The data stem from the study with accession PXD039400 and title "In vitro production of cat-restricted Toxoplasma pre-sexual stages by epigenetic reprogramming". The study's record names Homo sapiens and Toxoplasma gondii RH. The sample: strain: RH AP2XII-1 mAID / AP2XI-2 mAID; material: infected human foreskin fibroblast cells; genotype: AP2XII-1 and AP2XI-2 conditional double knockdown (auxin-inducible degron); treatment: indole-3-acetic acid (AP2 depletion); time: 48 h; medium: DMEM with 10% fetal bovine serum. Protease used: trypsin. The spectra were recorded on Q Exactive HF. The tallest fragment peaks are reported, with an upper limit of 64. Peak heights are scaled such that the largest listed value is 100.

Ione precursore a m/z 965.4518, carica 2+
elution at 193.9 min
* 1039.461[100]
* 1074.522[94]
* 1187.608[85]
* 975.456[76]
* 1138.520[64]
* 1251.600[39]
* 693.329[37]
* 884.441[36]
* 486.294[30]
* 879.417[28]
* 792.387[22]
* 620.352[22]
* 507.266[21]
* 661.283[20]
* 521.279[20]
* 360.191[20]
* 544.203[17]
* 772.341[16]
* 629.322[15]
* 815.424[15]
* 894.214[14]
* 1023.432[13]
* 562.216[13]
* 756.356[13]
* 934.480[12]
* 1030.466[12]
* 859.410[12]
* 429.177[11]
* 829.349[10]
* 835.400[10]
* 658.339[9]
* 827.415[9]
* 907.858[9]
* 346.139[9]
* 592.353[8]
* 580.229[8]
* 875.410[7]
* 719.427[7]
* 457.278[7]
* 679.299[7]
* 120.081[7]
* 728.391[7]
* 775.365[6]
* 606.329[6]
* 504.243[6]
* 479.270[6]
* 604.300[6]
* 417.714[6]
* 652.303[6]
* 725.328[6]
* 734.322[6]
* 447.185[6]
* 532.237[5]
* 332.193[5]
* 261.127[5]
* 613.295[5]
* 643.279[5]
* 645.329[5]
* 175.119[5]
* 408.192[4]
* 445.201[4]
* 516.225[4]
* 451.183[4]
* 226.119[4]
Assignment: ESFTDVLVC[+57.0215]SVGDNM[+15.9949]LK [99%]
Calculated monoisotopic mass: 1928.8860 Da
Error: +1.6 ppm
Explained intensity: 29%
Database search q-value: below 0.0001
Observed mass: 1928.889 Da
Order not shown by the fragments: E1-D5, C9-S10, G12-D13, N14-K17
Fragment assignments:
* 1039.461[100] y9
* 1074.522[94] unassigned
* 1187.608[85] unassigned
* 975.456[76] unassigned
* 1138.520[64] b10
* 1251.600[39] unassigned
* 693.329[37] y6
* 884.441[36] unassigned
* 486.294[30] unassigned
* 879.417[28] unassigned
* 792.387[22] b7
* 620.352[22] unassigned
* 507.266[21] unassigned
* 661.283[20] b6-H2O
* 521.279[20] y4
* 360.191[20] unassigned
* 544.203[17] unassigned
* 772.341[16] unassigned
* 629.322[15] unassigned
* 815.424[15] unassigned
* 894.214[14] unassigned
* 1023.432[13] unassigned
* 562.216[13] b5-H2O
* 756.356[13] unassigned
* 934.480[12] unassigned
* 1030.466[12] unassigned
* 859.410[12] unassigned
* 429.177[11] unassigned
* 829.349[10] unassigned
* 835.400[10] unassigned
* 658.339[9] unassigned
* 827.415[9] unassigned
* 907.858[9] unassigned
* 346.139[9] b3-H2O
* 592.353[8] unassigned
* 580.229[8] b5
* 875.410[7] unassigned
* 719.427[7] unassigned
* 457.278[7] y4-CH4SO
* 679.299[7] b6
* 120.081[7] immonium F
* 728.391[7] unassigned
* 775.365[6] y7-NH3
* 606.329[6] unassigned
* 504.243[6] unassigned
* 479.270[6] unassigned
* 604.300[6] unassigned
* 417.714[6] unassigned
* 652.303[6] unassigned
* 725.328[6] unassigned
* 734.322[6] unassigned
* 447.185[6] unassigned
* 532.237[5] unassigned
* 332.193[5] unassigned
* 261.127[5] unassigned
* 613.295[5] unassigned
* 643.279[5] unassigned
* 645.329[5] unassigned
* 175.119[5] unassigned
* 408.192[4] unassigned
* 445.201[4] unassigned
* 516.225[4] unassigned
* 451.183[4] internal SFTD
* 226.119[4] unassigned